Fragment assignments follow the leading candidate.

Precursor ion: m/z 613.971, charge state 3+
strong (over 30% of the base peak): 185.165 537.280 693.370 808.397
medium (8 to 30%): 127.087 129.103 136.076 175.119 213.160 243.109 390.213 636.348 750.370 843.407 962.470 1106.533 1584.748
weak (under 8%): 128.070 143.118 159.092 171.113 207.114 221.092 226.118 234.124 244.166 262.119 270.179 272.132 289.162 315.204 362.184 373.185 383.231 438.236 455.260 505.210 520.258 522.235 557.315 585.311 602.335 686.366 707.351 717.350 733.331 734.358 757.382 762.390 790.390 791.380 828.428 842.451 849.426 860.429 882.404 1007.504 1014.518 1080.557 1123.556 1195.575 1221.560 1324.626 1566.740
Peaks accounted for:
* 175.119 = y1 +R
* 808.397 = y7
* 1123.556 = y10 +GSK(carb)
* 750.370 = y13^2+ +NFD
* 213.160 = b2 +VL
* 270.179 = b3 +G
* 455.260 = b5 +AN
* 602.335 = b6 +F
* 717.350 = b7 +D
* 272.132 = y2-H2O
* 373.185 = y3-H2O
* 520.258 = y4-H2O
* 790.390 = y7-H2O
* 791.380 = y7-NH3
* 962.470 = y8-NH3
* 1106.533 = y10-NH3
* 1221.560 = y11-NH3
* 438.236 = b5-NH3
* 585.311 = b6-NH3
* 843.407 = b9-H2O
* 1014.518 = b10-H2O
* 185.165 = a2
* 143.118 = int. LG-CO
* 171.113 = int. LG
* 234.124 = int. NF-CO
* 243.109 = int. GAN
* 262.119 = int. NF
Candidate: VLGANFDGSK(carb)NGVFTDR
ID confidence: fairly high, 90%
Elemental formula: C79H122N24O27 | Calculated monoisotopic mass: 1838.8911 Da | Share of listed intensity explained: 45% | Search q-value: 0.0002 | Organism: Enterobacter cloacae | Measured neutral mass: 1838.891 Da

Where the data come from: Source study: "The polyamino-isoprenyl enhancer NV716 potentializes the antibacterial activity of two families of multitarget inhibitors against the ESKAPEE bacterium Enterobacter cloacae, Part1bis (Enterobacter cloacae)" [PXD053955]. Source species: Enterobacter cloacae. Experimental condition: strain: ATCC 23355; material: cell lysate; extract: streptavidin enrichment of click-labelled proteins. The proteins underwent trypsin digestion. Run on Q Exactive Plus. These are deconvoluted peaks, so an ion of higher charge, the precursor included, can appear at its 1+ m/z.